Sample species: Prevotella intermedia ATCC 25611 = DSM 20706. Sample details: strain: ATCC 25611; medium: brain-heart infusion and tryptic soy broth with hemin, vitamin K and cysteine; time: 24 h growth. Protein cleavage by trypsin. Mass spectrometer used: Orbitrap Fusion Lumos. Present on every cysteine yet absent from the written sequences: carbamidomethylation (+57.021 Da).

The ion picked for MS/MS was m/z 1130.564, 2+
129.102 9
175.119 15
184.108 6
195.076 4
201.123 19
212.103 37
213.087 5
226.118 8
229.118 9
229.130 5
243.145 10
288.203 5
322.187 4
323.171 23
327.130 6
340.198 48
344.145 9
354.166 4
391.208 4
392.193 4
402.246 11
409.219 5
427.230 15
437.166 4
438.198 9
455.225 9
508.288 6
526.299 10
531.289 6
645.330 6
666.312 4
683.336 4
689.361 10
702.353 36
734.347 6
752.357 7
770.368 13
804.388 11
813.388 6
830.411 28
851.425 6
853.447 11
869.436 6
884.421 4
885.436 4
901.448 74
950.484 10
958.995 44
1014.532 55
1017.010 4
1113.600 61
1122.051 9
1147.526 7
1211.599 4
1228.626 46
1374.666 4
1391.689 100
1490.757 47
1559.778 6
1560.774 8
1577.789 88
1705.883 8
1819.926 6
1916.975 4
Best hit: DIDPNKSVYDVIAQGNENIR
Match confidence: very strong, 99%
Other candidates: none close
Chemical formula: C96H154N28O35
Bond coverage: 18 of 19
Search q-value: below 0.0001
From protein: Energy-dependent translational throttle protein EttA (ettA, A0A246EX97)
Measured neutral mass: 2259.113 Da
Order not shown by the fragments: D1-I2
Peak labels: y1+ (175.119) | PN-CO internal (184.108) | a2+ (201.123) | PN internal (212.103) | DP internal (213.087) | b2+ (229.118) | NK internal (243.145) | y2+ (288.203) | DPN internal (327.130) | PNK internal (340.198) | b3+ (344.145) | y3+ (402.246) | PNKS internal (427.230) | DPNK internal (455.225) | PNKSV internal (526.299) | y4+ (531.289) | y5+ (645.330) | b6-NH3+ (666.312) | b6+ (683.336) | PNKSVY internal (689.361) | y6+ (702.353) | b7-H2O+ (752.357) | b7+ (770.368) | y7-NH3+ (813.388) | y7+ (830.411) | b8-H2O+ (851.425) | y15++ (853.447) | b8+ (869.436) | y8-NH3+ (884.421) | y8+ (901.448) | y17-NH3++ (950.484) | y17++ (958.995) | y9+ (1014.532) | y10+ (1113.600) | prec-NH3++ (1122.051) | b10+ (1147.526) | y11-NH3+ (1211.599) | y11+ (1228.626) | y12-NH3+ (1374.666) | y12+ (1391.689) | y13+ (1490.757) | y14-H2O+ (1559.778) | y14-NH3+ (1560.774) | y14+ (1577.789) | y15+ (1705.883) | y16+ (1819.926) | y17+ (1916.975)